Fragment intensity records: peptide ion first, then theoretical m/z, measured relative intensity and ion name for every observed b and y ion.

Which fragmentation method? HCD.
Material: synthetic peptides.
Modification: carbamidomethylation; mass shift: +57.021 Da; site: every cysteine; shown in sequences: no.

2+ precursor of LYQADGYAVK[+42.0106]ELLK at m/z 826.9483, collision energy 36
	147.113 | 330 [y1]
	260.197 | 280 [y2]
	277.155 | 519 [b2]
	373.281 | 320 [y3]
	405.213 | 360 [b3]
	476.250 | 60 [b4]
	502.324 | 460 [y4]
	591.277 | 30 [b5]
	648.299 | 60 [b6]
	672.429 | 999 [y5]
	771.497 | 470 [y6]
	842.535 | 719 [y7]
	981.468 | 20 [b9]
	1005.598 | 190 [y8]
	1062.619 | 480 [y9]
	1177.646 | 430 [y10]
	1248.683 | 450 [y11]
	1376.742 | 70 [y12]

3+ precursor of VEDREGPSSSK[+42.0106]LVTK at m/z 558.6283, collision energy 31
	147.113 | 60 [y1]
	229.118 | 120 [b2]
	248.160 | 180 [y2]
	343.659 | 20 [b6++]
	347.229 | 80 [y3]
	359.229 | 30 [y6++]
	392.185 | 20 [b7++]
	402.745 | 20 [y7++]
	435.701 | 20 [b8++]
	460.313 | 90 [y4]
	494.787 | 50 [y9++]
	500.246 | 20 [b4]
	629.289 | 20 [b5]
	630.419 | 90 [y5]
	664.328 | 20 [b12++]
	665.870 | 80 [y12++]
	686.310 | 300 [b6]
	717.451 | 170 [y6]
	723.383 | 779 [y13++]
	787.905 | 999 [y14++]
	804.483 | 190 [y7]
	870.395 | 50 [b8]
	891.515 | 130 [y8]
	957.427 | 30 [b9]
	1327.649 | 40 [b12]

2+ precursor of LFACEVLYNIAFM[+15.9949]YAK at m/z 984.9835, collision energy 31
	147.113 | 120 [y1]
	218.150 | 170 [y2]
	261.160 | 999 [b2]
	332.197 | 400 [b3]
	381.213 | 320 [y3]
	492.228 | 90 [b4]
	528.249 | 420 [y4]
	621.270 | 210 [b5]
	675.317 | 539 [y5]
	720.339 | 270 [b6]
	746.354 | 490 [y6]
	833.423 | 70 [b7]
	859.438 | 200 [y7]
	973.481 | 420 [y8]
	1110.529 | 20 [b9]
	1136.544 | 500 [y9]
	1249.629 | 360 [y10]
	1348.697 | 150 [y11]

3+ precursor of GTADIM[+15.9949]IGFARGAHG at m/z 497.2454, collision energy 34
	159.076 | 480 [b2]
	213.098 | 270 [y2]
	230.114 | 20 [b3]
	284.135 | 20 [y3]
	341.157 | 50 [y4]
	345.140 | 80 [b4]
	358.185 | 40 [y7++]
	386.696 | 240 [y8++]
	443.238 | 290 [y9++]
	458.225 | 10 [b5]
	516.756 | 529 [y10++]
	568.295 | 170 [y6]
	573.298 | 270 [y11++]
	603.800 | 20 [b12++]
	630.811 | 220 [y12++]
	666.330 | 170 [y13++]
	715.363 | 170 [y7]
	772.385 | 999 [y8]
	885.469 | 440 [y9]
	1032.504 | 70 [y10]

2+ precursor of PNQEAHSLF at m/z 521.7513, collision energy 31
	166.086 | 240 [y1]
	212.103 | 380 [b2]
	279.170 | 150 [y2]
	339.154 | 430 [b6++]
	340.162 | 140 [b3]
	382.670 | 999 [b7++]
	416.203 | 130 [y7++]
	439.212 | 260 [b8++]
	469.204 | 70 [b4]
	503.261 | 190 [y4]
	540.241 | 120 [b5]
	574.298 | 100 [y5]
	677.300 | 150 [b6]
	703.341 | 110 [y6]
	764.332 | 100 [b7]
	831.400 | 120 [y7]
	877.416 | 50 [b8]
	945.442 | 240 [y8]

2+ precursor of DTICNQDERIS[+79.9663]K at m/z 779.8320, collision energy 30
	147.113 | 330 [y1]
	217.082 | 410 [b2]
	330.166 | 230 [b3]
	490.197 | 200 [b4]
	712.339 | 140 [y5]
	722.319 | 999 [y11++]
	955.424 | 160 [y7]
	1069.467 | 120 [y8]
	1229.498 | 110 [y9]

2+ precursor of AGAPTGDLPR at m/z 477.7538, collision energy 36
	129.066 | 240 [b2]
	175.119 | 70 [y1]
	200.103 | 70 [b3]
	272.172 | 140 [y2]
	378.206 | 460 [y7++]
	385.256 | 480 [y3]
	500.283 | 70 [y4]
	557.304 | 659 [y5]
	658.352 | 999 [y6]
	755.405 | 559 [y7]
	826.442 | 30 [y8]
	883.463 | 40 [y9]